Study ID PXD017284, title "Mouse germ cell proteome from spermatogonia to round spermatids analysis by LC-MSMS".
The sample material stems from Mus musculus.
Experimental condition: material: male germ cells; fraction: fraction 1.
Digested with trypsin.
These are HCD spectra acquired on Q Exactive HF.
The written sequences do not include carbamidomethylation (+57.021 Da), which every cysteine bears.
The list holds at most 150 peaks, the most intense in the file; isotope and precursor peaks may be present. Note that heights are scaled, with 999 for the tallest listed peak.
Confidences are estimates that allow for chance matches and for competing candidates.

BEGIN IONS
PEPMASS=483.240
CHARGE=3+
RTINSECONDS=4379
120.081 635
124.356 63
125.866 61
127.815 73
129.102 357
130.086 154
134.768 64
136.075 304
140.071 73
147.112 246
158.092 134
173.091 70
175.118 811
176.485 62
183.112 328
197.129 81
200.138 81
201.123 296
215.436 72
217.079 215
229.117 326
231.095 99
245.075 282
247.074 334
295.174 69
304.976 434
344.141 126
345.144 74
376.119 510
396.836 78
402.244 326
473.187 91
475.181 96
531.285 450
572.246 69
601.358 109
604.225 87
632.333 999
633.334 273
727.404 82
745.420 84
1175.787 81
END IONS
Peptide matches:
1. MDEVEVLTENLR (near certain, 99%)
Formula: C60H102N16O23S; Share of listed intensity explained: 61%; Source protein: Rabenosyn-5 (Rbsn, Q80Y56); Protein positions: 758-769; Protein's organism: Mus musculus; Precursor neutral mass: 1446.698 Da; Residues whose order the peaks leave open: M1-D2, N10-L11
Fragment annotation:
158.09 → y1-NH3
175.12 → y1
201.12 → EV-CO internal
217.08 → DE-CO internal
229.12 → EV internal
231.10 → TE internal
245.08 → DE internal
247.07 → b2
344.14 → DEV internal
376.12 → b3
402.24 → y3
473.19 → DEVE internal
475.18 → b4
531.29 → y4
604.23 → b5
632.33 → y5
633.33 → y5 M+1
727.40 → y6-H2O
745.42 → y6